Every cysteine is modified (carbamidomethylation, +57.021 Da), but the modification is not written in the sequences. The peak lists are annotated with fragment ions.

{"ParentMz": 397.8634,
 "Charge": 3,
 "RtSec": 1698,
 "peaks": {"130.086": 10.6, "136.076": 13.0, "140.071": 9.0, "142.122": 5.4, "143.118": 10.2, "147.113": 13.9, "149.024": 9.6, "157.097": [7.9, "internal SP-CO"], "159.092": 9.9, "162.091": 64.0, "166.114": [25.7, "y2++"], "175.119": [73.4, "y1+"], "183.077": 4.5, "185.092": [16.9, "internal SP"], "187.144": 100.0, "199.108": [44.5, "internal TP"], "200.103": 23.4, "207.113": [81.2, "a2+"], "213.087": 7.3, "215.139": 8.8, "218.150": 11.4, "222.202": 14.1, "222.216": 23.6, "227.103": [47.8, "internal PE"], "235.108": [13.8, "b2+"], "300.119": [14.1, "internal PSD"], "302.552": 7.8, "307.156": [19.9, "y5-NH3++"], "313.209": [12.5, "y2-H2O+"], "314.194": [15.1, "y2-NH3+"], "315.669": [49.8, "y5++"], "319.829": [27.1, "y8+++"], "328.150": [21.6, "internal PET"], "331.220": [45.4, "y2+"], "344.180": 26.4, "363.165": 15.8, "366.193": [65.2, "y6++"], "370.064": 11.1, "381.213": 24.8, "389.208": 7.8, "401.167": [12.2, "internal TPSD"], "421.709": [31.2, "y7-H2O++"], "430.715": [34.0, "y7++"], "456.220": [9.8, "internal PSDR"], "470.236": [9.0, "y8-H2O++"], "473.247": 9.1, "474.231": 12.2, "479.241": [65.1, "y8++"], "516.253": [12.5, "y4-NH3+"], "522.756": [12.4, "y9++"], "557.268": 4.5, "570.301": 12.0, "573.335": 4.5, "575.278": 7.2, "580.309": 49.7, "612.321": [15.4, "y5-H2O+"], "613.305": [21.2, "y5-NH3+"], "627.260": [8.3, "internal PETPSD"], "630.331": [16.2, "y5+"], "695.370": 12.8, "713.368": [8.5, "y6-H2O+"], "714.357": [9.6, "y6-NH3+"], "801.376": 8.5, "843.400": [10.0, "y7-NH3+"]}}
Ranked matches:
- FSPETPSDRR: firm
Calculated monoisotopic mass: 1190.5680 Da
Precursor error: +0.3 ppm
Matched intensity: 61%
Bond coverage: 7 of 9
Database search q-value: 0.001
Protein: Dolichyl-diphosphooligosaccharide--protein glycosyltransferase 48 kDa subunit (KK1_012335, A0A151TG75)
Location: 19-28
Observed mass: 1190.568 Da
Peptide ends: one end was not made by the enzyme
Residues the ladder does not order: P6-D8

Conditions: This one is from Cajanus cajan. Sample conditions: material: leaf. The enzyme used for digestion was trypsin. The data come from Q Exactive HF.